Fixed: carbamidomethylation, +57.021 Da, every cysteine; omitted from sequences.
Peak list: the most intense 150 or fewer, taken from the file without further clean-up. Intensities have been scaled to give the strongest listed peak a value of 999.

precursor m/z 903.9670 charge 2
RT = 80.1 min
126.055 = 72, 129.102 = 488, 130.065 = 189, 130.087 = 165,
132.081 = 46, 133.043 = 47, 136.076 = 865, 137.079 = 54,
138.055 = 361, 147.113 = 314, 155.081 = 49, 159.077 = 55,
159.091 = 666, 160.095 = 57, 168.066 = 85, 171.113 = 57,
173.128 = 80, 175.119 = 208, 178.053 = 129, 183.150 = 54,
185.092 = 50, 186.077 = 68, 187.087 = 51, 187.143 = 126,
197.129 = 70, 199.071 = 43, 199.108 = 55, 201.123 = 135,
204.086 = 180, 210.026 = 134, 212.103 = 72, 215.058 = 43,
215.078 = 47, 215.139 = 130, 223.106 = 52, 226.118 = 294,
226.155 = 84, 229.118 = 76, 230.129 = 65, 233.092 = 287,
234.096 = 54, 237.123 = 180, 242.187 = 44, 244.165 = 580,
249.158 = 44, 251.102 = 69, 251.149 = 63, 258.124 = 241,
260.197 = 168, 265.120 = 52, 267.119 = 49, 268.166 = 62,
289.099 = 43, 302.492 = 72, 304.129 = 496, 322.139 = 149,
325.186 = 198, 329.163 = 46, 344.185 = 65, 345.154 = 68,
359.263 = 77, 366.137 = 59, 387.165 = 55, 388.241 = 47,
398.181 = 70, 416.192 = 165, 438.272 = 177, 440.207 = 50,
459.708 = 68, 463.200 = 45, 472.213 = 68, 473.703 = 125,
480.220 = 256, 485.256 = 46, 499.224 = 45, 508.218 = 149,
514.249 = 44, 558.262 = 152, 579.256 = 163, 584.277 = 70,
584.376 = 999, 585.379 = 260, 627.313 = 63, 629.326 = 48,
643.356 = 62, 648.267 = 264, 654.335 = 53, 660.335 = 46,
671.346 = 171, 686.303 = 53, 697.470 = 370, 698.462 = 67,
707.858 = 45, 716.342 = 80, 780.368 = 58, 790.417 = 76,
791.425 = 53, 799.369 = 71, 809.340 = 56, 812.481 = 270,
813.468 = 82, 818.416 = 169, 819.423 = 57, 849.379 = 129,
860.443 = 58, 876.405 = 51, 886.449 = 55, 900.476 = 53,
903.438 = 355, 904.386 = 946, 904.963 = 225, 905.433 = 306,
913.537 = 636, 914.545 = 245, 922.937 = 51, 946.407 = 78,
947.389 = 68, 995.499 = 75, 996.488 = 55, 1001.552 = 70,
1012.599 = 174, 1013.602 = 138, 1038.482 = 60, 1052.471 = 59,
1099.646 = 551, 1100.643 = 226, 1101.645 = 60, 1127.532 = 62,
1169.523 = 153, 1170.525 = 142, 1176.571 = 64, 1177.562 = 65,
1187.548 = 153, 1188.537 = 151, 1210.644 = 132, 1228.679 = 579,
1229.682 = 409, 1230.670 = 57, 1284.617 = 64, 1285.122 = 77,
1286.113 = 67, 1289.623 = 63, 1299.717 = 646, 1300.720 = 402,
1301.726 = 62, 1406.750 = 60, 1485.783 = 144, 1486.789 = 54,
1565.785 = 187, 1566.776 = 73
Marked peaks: y1 +K (147.113) | y2 +I (260.197) | y3 +V (359.263) | y5 +PQ (584.376) | y6 +L (697.470) | y7 +N[Deamidated] (812.481) | y8 +T (913.537) | y9 +V (1012.599) | y10 +S (1099.646) | y11 +E (1228.679) | y12 +A (1299.717) | y13 +W (1485.783) | b2 +YS (251.102) | b3 +A (322.139) | b4 +W (508.218) | b5 +A (579.256) | y1-H2O (129.102) | y1-NH3 (130.087) | y2-H2O (242.187) | b2-H2O (233.092) | b3-H2O (304.129) | a2 (223.106) | a4 (480.220) | internal-SA (159.077) | internal-VT-CO (173.128) | internal-VT (201.123) | internal-PQ (226.118) | internal-N[Deamidated]L (229.118) | internal-AW-CO (230.129) | internal-AW (258.124) | internal-PQV (325.186) | internal-AWA (329.163) | internal-SAW (345.154) | internal-WAE (387.165) | internal-SAWA (416.192) | internal-LPQV (438.272) | imm(Y) (136.076) | imm(W) (159.091) | imm(Y) 13C (137.079) | imm(W) 13C (160.095) | b2-H2O 13C (234.096) | y5 13C (585.379) | y8 13C (914.545) | y9 13C (1013.602) | y10 13C (1100.643) | y10 13C2 (1101.645) | y11 13C (1229.682) | y12 13C (1300.720) | y12 13C2 (1301.726) | y13 13C (1486.789)
Candidate: YSAWAESVTN[Deamidated]LPQVIK (high)
Modified residues: deamidation on N10
Formula: C83H127N19O26
Mass error: -0.3 ppm
Taxon: Homo sapiens
Residues whose order the peaks leave open: Y1-S2, P12-Q13

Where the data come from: Sample species: Homo sapiens. Sample conditions: material: depleted plasma; treatment: adalimumab; clinical group: axial spondyloarthritis, non-responder. The peptides come from proteins digested with trypsin. Measurements were performed with Q Exactive HF as the instrument.